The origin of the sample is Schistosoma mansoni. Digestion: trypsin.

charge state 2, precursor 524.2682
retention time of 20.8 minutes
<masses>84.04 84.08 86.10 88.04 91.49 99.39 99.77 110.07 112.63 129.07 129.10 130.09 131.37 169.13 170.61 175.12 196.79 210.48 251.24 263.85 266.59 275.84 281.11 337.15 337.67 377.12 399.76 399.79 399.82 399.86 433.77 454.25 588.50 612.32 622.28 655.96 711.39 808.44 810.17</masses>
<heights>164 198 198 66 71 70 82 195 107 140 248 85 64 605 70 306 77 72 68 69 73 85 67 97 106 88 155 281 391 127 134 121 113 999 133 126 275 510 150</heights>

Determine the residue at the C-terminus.
Arginine, written R.

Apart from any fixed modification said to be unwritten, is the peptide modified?
Yes; cyclisation to pyroglutamate on the N-terminus.

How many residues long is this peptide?
It has 10 residues.

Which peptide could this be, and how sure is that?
{"[-17.0265]-QQPVSAAHAR": 0.99}

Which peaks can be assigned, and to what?
y1+ (175.12), y4+ (454.25), y6+ (612.32), y7+ (711.39), y8+ (808.44), b3+ (337.15), a1+ (84.04), imm(H) (110.07)